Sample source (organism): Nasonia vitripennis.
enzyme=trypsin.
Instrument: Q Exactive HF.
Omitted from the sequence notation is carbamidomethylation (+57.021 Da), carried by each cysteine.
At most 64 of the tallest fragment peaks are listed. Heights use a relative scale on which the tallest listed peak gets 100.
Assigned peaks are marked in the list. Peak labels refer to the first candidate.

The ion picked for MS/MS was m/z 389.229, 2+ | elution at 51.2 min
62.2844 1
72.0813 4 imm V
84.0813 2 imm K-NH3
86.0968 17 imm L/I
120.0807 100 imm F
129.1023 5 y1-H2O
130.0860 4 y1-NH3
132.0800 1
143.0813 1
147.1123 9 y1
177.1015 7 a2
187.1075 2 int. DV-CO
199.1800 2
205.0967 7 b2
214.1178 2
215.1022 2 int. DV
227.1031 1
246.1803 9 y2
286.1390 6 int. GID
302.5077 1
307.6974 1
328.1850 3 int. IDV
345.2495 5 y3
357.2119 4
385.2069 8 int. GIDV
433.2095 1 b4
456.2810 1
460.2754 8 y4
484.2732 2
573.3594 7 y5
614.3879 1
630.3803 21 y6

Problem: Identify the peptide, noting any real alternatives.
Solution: FGIDVVK (0.99)